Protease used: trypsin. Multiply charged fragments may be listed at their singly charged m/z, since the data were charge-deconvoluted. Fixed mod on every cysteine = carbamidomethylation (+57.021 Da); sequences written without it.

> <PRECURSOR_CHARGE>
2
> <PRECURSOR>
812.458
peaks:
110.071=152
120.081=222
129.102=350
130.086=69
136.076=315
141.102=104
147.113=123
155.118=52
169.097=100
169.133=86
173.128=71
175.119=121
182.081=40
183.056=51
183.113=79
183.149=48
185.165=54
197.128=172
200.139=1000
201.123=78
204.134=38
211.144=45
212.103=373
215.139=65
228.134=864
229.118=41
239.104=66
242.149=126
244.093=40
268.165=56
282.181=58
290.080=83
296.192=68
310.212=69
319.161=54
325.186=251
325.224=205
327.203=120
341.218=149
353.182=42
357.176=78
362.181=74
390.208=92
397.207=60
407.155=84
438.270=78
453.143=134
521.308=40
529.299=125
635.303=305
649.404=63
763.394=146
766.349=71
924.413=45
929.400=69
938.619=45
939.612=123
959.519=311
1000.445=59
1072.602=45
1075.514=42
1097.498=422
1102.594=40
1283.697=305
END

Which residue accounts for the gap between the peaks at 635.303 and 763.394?
For a gap of 128.091, the match is lysine (K), with residue mass 128.095.

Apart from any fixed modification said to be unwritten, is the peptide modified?
Negative.

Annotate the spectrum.
y1 +Y	182.081
y2 +G	239.104
y6	635.303
y7 +K	763.394
y9 +PV	959.519
y10 +L	1072.602
y12 +PN	1283.697
b2 +NI	228.134
b3 +I	341.218
b4 +P	438.270
a2	200.139
int PV-CO	169.133
int IP-CO	183.149
int PV	197.128
int IP	211.144
int PN	212.103
int PGL	268.165
int LPV	310.212
int IPN	325.186
int PVK	325.224
int GLEG	357.176
int PGLE	397.207
int PNLPV	521.308
int PNLPVK	649.404
immonium Y	136.076

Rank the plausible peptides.
NIIPNLPVKPGLEGY 0.99

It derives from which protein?
DNA replication licensing factor MCM5 (SFRICE_003253, A0A2H1W380, Spodoptera frugiperda), residues 173 to 187; the same sequence is also encoded elsewhere (other genes: 2).

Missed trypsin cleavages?
Zero.